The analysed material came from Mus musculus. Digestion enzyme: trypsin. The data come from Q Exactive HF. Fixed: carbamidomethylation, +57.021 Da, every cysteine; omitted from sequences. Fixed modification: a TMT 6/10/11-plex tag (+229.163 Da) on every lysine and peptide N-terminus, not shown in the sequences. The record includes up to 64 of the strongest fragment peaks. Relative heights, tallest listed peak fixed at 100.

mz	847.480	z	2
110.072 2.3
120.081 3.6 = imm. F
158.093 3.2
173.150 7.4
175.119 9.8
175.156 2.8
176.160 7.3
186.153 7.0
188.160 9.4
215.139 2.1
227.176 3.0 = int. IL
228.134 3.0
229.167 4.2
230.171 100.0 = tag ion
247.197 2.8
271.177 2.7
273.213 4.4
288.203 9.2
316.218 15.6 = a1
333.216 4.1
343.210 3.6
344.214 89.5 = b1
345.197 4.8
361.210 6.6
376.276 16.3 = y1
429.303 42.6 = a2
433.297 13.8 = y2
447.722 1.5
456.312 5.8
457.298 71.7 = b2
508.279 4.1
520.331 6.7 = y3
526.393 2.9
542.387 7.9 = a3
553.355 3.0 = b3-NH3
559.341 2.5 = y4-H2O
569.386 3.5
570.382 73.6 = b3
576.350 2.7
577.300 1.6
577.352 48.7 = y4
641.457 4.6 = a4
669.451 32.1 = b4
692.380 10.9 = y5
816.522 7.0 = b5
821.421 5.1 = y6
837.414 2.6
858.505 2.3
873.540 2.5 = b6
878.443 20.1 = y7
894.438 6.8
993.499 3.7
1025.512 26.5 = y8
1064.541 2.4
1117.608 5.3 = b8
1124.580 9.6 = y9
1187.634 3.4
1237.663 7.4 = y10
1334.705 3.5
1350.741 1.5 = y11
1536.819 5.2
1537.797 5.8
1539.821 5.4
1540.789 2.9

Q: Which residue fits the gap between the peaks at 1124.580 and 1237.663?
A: That is a gap of 113.083, so it matches leucine or isoleucine (L/I) (residue mass 113.084).

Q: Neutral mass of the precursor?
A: Applying (m/z − 1.00728) × 2 yields 1692.945 Da.

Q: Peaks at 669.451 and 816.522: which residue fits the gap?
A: The gap comes to 147.071. The residue that fits is phenylalanine (F), residue mass 147.068.

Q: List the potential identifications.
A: NILVFGEDGSGK (confidence 99%)

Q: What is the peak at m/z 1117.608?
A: The peak at m/z 1117.608 belongs to b8, i.e. the first 8 residues (NILVFGED), charge 1+.

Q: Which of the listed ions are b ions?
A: b1, b2, b3, b4, b5, b6 and b8.

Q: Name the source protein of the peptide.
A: Cytoplasmic dynein 1 light intermediate chain 2 (Dync1li2, Q6PDL0), residues 56 to 67.